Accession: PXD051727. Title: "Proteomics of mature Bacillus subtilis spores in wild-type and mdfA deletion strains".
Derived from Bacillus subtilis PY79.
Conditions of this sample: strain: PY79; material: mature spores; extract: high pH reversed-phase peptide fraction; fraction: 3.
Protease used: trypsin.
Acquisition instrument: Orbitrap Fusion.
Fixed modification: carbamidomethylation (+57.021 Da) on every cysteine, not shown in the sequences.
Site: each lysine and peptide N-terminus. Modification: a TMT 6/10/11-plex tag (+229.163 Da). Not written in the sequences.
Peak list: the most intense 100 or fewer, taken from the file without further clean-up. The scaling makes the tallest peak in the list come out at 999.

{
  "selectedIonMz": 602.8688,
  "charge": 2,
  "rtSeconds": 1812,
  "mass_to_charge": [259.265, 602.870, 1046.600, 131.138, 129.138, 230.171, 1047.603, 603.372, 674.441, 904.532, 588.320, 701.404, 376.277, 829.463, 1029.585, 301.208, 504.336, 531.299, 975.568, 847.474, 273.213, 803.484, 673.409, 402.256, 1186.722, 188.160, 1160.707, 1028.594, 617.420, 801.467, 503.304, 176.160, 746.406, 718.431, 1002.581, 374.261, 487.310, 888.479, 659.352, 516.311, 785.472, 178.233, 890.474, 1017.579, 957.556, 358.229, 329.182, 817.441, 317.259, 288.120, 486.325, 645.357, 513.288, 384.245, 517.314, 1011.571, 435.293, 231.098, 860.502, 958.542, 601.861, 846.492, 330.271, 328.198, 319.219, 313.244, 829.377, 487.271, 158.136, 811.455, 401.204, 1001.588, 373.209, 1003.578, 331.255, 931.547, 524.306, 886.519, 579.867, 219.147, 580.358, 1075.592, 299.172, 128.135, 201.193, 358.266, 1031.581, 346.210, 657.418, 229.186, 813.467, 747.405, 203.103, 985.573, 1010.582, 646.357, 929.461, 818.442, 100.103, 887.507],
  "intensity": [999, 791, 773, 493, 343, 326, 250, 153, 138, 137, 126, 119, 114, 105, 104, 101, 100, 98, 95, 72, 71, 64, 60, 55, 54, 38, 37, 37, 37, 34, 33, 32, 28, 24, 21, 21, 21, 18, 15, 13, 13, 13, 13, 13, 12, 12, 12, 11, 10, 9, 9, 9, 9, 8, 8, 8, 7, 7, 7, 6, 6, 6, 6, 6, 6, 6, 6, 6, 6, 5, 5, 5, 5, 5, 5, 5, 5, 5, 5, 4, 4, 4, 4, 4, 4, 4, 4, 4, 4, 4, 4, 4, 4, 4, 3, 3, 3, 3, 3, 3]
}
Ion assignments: 376.277 -> y1, 504.336 -> y2, 617.420 -> y3, 674.441 -> y4, 803.484 -> y5, 904.532 -> y6, 301.208 -> b1, 402.256 -> b2, 531.299 -> b3, 588.320 -> b4, 701.404 -> b5, 829.463 -> b6, 358.266 -> y1-H2O, 486.325 -> y2-H2O, 487.310 -> y2-NH3, 657.418 -> y4-NH3, 785.472 -> y5-H2O, 886.519 -> y6-H2O, 887.507 -> y6-NH3, 384.245 -> b2-H2O, 513.288 -> b3-H2O, 811.455 -> b6-H2O, 273.213 -> a1, 374.261 -> a2, 503.304 -> a3, 673.409 -> a5, 801.467 -> a6, 602.870 -> p²⁺, 288.120 -> internal-TEG, 299.172 -> internal-GLQ, 401.204 -> internal-TEGL, 230.171 -> intact tag, 128.135 -> reporter, 129.138 -> reporter, 131.138 -> reporter, 603.372 -> p²⁺+i
Call: ATEGLQK - very strong
Elemental formula: C47[13C]8H95N11[15N]2O16
Precursor mass error: +0.1 ppm
Matched intensity: 56%
Cleavages seen: 6 of 6
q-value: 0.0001
Protein: Pyruvate dehydrogenase E1 component subunit beta (pdhB, P21882)
Location: 40-46
Taxon: Bacillus subtilis
Order taken from the database: none